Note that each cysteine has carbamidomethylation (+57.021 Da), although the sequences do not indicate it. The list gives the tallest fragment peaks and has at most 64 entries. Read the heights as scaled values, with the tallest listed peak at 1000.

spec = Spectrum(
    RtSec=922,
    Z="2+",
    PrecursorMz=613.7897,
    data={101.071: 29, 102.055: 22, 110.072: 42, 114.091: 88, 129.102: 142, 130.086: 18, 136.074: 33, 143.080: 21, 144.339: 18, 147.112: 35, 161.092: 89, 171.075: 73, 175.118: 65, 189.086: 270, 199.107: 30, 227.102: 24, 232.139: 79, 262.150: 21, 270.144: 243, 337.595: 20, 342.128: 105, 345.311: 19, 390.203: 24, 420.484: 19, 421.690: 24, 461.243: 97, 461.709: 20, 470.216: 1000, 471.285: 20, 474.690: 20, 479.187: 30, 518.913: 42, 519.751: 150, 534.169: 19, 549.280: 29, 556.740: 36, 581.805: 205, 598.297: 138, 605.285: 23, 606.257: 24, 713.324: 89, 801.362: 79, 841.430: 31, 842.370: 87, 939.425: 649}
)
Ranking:
  TSVPEN(+0.98)HAQSR (secure, 99%)
Error: -3.2 ppm | Share of listed intensity explained: 76% | Cleavages seen: 9 of 10 | From protein: Serine/arginine repetitive matrix protein 2 (SRRM2, Q9UQ35) | Protein positions: 2170-2180 | Taxon: Homo sapiens | Order taken from the database: T1-S2
Marked peaks: 101.07 Imm-Q, 102.06 Imm-E, 110.07 Imm-H, 161.09 a2, 171.08 b2-H2O, 175.12 y1, 189.09 b2, 199.11 int(PE-CO), 227.10 int(PE), 262.15 y2, 270.14 b3-H2O, 342.13 int(PEN(+0.98)), 390.20 y3, 421.69 y7²⁺, 461.24 y4, 461.71 y8-NH3²⁺, 470.22 y8²⁺, 479.19 int(PEN(+0.98)H), 519.75 y9²⁺, 598.30 y5, 713.32 y6, 842.37 y7, 939.43 y8

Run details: Taxon: Homo sapiens. The sample: strain: K562; treatment: none (nuclear proteome); extract: nuclear extract, FASP digest; method: label-free, UPS2 spike-in. Cleavage enzyme: trypsin. Fragmentation = HCD.